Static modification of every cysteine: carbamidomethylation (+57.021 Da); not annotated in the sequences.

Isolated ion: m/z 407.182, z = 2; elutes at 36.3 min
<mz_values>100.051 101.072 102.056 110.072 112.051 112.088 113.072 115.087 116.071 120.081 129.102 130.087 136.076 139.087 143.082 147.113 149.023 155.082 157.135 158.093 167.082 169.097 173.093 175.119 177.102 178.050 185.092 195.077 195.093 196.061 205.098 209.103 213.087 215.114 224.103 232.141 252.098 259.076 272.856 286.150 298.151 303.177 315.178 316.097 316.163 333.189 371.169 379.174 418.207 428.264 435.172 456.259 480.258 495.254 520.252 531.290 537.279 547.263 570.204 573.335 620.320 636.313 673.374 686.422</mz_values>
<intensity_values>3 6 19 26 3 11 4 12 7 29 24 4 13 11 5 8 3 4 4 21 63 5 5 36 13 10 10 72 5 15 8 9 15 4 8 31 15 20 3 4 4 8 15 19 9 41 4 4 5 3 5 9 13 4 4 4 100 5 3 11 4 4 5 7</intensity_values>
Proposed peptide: EM(ox)GFTGR
Match probability: 0.99
Mods: oxidation on M2
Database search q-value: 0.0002
From protein: FAH family protein (L490_1893, A0ABR4RDU1)
Explained peaks:
- a(1), 102.056
- immonium R-NH3, 112.088
- immonium F, 120.081
- y(1)-NH3, 158.093
- y(1), 175.119
- int GF-CO, 177.102
- int GF, 205.098
- b(2)-CH4SO, 213.087
- y(2)-NH3, 215.114
- y(2), 232.141
- b(2)-H2O, 259.076
- y(3)-H2O, 315.178
- b(3)-H2O, 316.097
- y(3)-NH3, 316.163
- y(3), 333.189
- y(4), 480.258
- y(5)-NH3, 520.252
- y(5), 537.279
- y(6)-CH4SO, 620.320

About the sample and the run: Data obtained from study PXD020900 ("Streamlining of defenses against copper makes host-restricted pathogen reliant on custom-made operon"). Species: Bordetella bronchiseptica. Sample conditions: material: cells; medium: Stainer-Scholte medium. The proteins had been digested by trypsin. These spectra were measured on Q Exactive.